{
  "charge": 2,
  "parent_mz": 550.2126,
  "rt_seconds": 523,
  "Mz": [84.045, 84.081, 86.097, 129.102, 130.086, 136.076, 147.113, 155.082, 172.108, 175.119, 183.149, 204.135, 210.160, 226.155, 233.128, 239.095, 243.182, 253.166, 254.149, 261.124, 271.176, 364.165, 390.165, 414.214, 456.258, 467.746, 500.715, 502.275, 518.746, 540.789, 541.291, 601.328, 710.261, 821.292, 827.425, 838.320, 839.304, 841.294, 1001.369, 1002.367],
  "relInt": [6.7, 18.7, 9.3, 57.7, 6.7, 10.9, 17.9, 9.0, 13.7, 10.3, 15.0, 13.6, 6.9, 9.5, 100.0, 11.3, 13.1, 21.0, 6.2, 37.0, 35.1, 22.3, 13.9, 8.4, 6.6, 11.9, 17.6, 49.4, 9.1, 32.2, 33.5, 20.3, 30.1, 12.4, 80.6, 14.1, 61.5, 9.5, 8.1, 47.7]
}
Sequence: PYEC[Carbamidomethyl]GEC[Carbamidomethyl]GK
Posterior probability: 60%
Competing matches: PYEC[Carbamidomethyl]DAC[Carbamidomethyl]GK, probability 20%; PYEC[Carbamidomethyl]GQ[Deamidated]C[Carbamidomethyl]GK, probability 10%
More than one peptide fits the precursor and some of the fragments.
Peak labels (top candidate):
ion	m/z
y1	147.11
y2	204.14
y3	364.17
y6	710.26
y7	839.30
y8	1002.37
b2	261.12
b3	390.17
y1-H2O	129.10
y1-NH3	130.09
y7-H2O	821.29
a2	233.13
imm(E-H2O)	84.05
imm(K-NH3)	84.08
imm(Y)	136.08

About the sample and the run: Organism: Homo sapiens. The sample: strain: U2OS; treatment: hydroxyurea; time: 24 h; extract: His10-SUMO-2 conjugate purification (denaturing). Digestion of the proteins employed trypsin. MS2 fragmentation method: HCD.